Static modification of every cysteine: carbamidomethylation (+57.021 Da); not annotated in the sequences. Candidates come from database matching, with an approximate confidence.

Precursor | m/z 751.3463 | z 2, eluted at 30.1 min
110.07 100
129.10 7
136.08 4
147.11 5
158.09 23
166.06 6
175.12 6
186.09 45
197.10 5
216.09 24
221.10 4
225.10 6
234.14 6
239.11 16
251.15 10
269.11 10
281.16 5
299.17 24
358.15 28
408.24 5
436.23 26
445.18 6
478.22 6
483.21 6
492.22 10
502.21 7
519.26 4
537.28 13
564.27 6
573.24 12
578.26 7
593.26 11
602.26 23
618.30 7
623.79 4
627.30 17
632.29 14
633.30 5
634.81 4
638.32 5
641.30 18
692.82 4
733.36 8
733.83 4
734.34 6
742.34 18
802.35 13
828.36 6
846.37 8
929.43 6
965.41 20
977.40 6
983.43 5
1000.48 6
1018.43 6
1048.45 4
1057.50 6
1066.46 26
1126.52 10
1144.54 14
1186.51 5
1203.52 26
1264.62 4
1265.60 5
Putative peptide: NAIHTYTQAGSHMA
Est. probability: 99%
Modified residues: none
Mass error: +0.1 ppm
Share of listed intensity explained: 77%
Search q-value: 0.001
From protein: Catalase (Cat, P24270)
Taxon: Mus musculus
Precursor neutral mass: 1500.678 Da
Cleavage: one end was not made by the enzyme
Residues whose order the peaks leave open: N1-A2, T7-Q8, M13-A14
Assignments:
110.07 100 imm H
129.10 7 unassigned
136.08 4 imm Y
147.11 5 unassigned
158.09 23 a2
166.06 6 unassigned
175.12 6 unassigned
186.09 45 b2
197.10 5 int(SH-28)
216.09 24 unassigned
221.10 4 y2
225.10 6 int(SH)
234.14 6 unassigned
239.11 16 int(HT)
251.15 10 int(IH)
269.11 10 int(HM)
281.16 5 b3-18
299.17 24 b3
358.15 28 y3
408.24 5 a4
436.23 26 b4
445.18 6 y4
478.22 6 unassigned
483.21 6 y9^2
492.22 10 unassigned
502.21 7 y5
519.26 4 b5-18
537.28 13 b5
564.27 6 b11-17^2
573.24 12 y6
578.26 7 unassigned
593.26 11 y11-18^2
602.26 23 y11^2
618.30 7 unassigned
623.79 4 unassigned
627.30 17 unassigned
632.29 14 b12-18^2
633.30 5 unassigned
634.81 4 unassigned
638.32 5 unassigned
641.30 18 b12^2
692.82 4 unassigned
733.36 8 unassigned
733.83 4 unassigned
734.34 6 unassigned
742.34 18 prec-18^2
802.35 13 y8
828.36 6 unassigned
846.37 8 unassigned
929.43 6 b8
965.41 20 y9
977.40 6 unassigned
983.43 5 unassigned
1000.48 6 b9
1018.43 6 unassigned
1048.45 4 y10-18
1057.50 6 b10
1066.46 26 y10
1126.52 10 b11-18
1144.54 14 b11
1186.51 5 y11-17
1203.52 26 y11
1264.62 4 unassigned
1265.60 5 unassigned

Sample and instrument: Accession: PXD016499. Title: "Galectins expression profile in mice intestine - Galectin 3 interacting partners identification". Sample species: Mus musculus. Recorded for this sample: strain: C57BL/6; material: jejunum enterocytes. Digestion protease: trypsin. Fragmentation was carried out by HCD.